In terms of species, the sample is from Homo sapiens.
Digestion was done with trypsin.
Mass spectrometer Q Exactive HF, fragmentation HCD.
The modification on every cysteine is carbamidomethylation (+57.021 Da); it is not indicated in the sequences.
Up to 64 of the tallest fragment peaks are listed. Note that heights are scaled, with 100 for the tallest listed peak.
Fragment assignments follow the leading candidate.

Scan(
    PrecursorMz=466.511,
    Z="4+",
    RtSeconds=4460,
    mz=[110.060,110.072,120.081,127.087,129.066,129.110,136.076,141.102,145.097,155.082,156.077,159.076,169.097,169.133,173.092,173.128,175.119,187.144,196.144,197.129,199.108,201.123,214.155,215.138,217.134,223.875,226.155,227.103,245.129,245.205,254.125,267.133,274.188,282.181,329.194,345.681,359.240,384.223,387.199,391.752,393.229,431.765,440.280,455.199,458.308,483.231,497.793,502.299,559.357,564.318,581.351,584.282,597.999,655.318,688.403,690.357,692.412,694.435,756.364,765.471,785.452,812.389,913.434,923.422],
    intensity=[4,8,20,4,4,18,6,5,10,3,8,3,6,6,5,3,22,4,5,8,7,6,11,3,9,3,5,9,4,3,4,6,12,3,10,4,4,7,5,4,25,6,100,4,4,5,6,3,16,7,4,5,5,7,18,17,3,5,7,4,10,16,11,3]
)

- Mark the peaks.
  175.12 = y1 +R, 329.19 = y3 +PG, 391.75 = y7++, 440.28 = y8++ +P, 497.79 = y9++ +D, 564.32 = y15+++, 598.00 = y16+++ +T, 173.09 = b2 +AT, 655.32 = b6, 756.36 = b7 +T, 581.35 = y5-NH3, 694.44 = y6-NH3, 765.47 = y7-NH3, 431.77 = y8-NH3++, 155.08 = b2-H2O, 145.10 = a2, 282.18 = int PAL, 483.23 = int NRPD

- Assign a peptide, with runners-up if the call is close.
  - ATNRPDTLDPALLRPGR (99%)

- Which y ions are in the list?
  y1, y3, y7, y8, y9, y15 and y16.

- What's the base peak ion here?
  m/z 440.280: y8++, the last 8 residues (PALLRPGR), charge 2+.